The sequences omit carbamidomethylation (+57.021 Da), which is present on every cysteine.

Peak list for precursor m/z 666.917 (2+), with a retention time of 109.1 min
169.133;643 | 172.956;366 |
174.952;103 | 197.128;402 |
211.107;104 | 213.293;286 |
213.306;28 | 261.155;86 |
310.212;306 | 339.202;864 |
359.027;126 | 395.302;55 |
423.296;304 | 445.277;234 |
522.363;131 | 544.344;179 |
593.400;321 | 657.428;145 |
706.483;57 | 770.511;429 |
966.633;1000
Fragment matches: 211.107: b2 | 261.155: y2 | 310.212: int(PVL) | 423.296: int(PVLL) | 445.277: y4 | 522.363: int(PVLLV) | 544.344: y5 | 593.400: int(PVLLVA) | 657.428: y6 | 770.511: y7 | 966.633: y9
Best match: [Gln->pyro-Glu]-QVGVPVLLVALNK
Confidence: secure, 99%
Formula: C63H109N15O16
Explained intensity: 53%
Backbone bonds with an ion: 7 of 12
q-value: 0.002
Observed mass: 1331.819 Da
Order not shown by the fragments: Q1-V2, G3-V4, P5-V6, A10-L11, N12-K13

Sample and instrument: Digestion protease: trypsin. Instrument = Q Exactive.